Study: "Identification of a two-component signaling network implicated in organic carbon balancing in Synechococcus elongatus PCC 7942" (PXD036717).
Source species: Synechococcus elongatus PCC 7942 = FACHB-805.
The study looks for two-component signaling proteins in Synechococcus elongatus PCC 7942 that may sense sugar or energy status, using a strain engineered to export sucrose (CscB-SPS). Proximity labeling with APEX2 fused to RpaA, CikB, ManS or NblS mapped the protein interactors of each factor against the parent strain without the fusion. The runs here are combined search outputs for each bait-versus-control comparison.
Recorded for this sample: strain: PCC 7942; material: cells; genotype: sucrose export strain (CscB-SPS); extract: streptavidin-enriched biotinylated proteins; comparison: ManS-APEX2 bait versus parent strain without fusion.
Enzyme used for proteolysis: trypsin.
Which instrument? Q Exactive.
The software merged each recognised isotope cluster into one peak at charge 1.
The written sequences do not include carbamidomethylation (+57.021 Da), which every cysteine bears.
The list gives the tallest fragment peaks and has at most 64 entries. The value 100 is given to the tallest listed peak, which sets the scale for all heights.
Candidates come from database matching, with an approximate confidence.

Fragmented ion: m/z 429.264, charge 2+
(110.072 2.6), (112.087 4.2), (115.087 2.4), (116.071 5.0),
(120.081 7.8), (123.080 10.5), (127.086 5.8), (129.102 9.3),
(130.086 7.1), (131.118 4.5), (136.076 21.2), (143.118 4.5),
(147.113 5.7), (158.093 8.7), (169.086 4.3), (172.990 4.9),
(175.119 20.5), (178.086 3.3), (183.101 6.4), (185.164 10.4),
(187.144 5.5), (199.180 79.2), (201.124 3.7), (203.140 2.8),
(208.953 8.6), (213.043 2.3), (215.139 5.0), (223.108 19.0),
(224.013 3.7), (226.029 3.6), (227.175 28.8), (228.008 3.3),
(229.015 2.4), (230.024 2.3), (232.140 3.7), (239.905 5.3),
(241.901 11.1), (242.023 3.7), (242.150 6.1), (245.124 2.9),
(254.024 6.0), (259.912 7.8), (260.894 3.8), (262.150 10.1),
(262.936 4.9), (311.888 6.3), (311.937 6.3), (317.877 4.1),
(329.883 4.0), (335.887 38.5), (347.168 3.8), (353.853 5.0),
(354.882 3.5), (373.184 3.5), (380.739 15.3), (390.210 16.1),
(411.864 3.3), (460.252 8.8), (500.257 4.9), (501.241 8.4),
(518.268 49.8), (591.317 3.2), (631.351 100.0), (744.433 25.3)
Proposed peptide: LLLQQSR
Est. probability: 99%
Other candidates: none
Modifications: none
Calculated mass: 856.5131 Da
Share of listed intensity explained: 53%
Observed mass: 856.513 Da
Marked peaks:
mz,ion
175.119,y1 +R
262.150,y2 +S
390.210,y3 +Q
518.268,y4 +Q
631.351,y5 +L
744.433,y6 +L
227.175,b2 +LL
158.093,y1-NH3
245.124,y2-NH3
373.184,y3-NH3
500.257,y4-H2O
501.241,y4-NH3
199.180,a2
242.150,internal-LQ
112.087,immonium R-NH3